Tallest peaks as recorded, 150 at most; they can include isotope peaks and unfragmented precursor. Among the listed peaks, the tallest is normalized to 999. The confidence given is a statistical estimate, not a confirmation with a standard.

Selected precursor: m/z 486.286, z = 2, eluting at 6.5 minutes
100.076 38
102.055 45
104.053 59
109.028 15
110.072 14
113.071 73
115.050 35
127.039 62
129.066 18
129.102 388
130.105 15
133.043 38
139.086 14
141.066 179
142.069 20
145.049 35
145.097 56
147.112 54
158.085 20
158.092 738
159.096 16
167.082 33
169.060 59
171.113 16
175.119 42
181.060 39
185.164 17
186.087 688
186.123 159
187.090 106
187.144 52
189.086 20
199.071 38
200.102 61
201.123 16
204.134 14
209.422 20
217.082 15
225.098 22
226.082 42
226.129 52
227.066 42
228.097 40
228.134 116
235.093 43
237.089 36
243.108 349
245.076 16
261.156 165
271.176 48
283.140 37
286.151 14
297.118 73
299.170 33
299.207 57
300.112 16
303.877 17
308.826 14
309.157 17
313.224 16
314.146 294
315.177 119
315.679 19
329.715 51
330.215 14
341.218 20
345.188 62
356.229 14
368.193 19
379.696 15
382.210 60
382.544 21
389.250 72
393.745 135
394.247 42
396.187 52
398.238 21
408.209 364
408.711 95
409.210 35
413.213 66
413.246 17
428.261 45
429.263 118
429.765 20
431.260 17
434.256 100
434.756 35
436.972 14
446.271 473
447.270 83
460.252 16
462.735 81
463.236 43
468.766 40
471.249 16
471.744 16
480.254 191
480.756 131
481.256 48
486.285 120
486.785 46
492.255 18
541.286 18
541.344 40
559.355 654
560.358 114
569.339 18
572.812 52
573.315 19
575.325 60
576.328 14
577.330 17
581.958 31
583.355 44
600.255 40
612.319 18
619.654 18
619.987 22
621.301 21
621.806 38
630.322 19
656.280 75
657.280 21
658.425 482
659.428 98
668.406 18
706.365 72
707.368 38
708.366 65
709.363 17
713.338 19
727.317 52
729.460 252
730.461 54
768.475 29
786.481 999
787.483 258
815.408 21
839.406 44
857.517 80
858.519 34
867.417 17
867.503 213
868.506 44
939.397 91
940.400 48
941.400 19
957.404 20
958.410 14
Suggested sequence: NAGAVIGKGGK, almost certain
Mods: none
Theoretical neutral mass: 970.5560 Da
From protein: Heterogeneous nuclear ribonucleoprotein K (HNRNPK, P61978)
Position in protein: 53-63
Taxon: Homo sapiens
Order taken from the database: none
Annotation: 147.11: y1, 204.13: y2, 261.16: y3, 389.25: y4, 446.27: y5, 559.36: y6, 658.43: y7, 329.72: y7(2+), 729.46: y8, 786.48: y9, 393.75: y9(2+), 857.52: y10, 429.26: y10(2+), 186.09: b2, 243.11: b3, 314.15: b4, 413.21: b5, 129.10: y1-18, 186.12: y2-18, 169.06: b2-17, 225.10: b3-18, 226.08: b3-17, 297.12: b4-17, 396.19: b5-17, 158.09: a2, 286.15: a4, 486.29: p(2+), 115.05: int. GG, 129.07: int. AG, 171.11: int. AV, 200.10: int. AGA, 228.13: int. GAV, 299.17: int. AGAV, 299.21: int. IGK, 341.22: int. GAVI, 356.23: int. IGKG, 130.11: y1-18 isotope, 159.10: a2 isotope, 187.09: b2 isotope, 330.22: y7(2+) isotope, 394.25: y9(2+) isotope, 429.77: y10(2+) isotope, 486.79: p(2+) isotope, 560.36: y6 isotope, 659.43: y7 isotope, 730.46: y8 isotope, 787.48: y9 isotope, 858.52: y10 isotope

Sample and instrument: The sample material stems from Homo sapiens. Tissue homogenized, TCA precipitated, reduced/alkylated, Lys-C/trypsin in-solution digest, C18 SepPak desalting, high-pH reversed-phase prefractionation into 12 fractions; nano-LC C18 1 h gradient, Q Exactive HF, positive ESI, data-dependent Top12 HCD. Conditions of this sample: material: right atrium biopsy; clinical group: mitral valve regurgitation; fraction: 9. Proteins were subjected to digestion with trypsin. Fragmented by HCD.